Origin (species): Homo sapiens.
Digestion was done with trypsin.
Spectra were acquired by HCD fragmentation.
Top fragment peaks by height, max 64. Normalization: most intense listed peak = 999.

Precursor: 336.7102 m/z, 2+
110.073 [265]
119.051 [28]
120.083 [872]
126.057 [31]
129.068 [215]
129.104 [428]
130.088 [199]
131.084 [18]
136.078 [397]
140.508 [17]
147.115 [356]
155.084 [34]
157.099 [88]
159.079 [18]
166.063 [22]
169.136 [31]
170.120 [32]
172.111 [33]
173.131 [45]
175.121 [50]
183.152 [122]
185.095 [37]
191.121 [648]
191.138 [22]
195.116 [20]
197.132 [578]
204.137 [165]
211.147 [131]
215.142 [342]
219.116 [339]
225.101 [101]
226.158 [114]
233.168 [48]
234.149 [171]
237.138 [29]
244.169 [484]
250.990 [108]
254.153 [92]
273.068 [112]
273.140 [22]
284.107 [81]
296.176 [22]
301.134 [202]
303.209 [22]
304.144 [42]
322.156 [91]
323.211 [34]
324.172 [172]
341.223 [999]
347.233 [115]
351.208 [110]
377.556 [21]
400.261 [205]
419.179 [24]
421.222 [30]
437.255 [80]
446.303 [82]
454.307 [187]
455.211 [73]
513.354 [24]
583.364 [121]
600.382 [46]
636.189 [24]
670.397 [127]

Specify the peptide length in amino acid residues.
Residues: 6.

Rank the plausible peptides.
AFIPPK, 90%

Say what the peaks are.
y3: 341.223
imm. F: 120.083
a2: 191.121
y2: 244.169
y1-18: 129.104
y1: 147.115
b2: 219.116
y1-17: 130.088
y4: 454.307
IP internal: 211.147
IP-28 internal: 183.152
y2-18: 226.158
y3-18: 323.211
PP internal: 195.116

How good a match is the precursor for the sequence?
Calculation gives m/z 336.7076, hence an error of +7.7 ppm.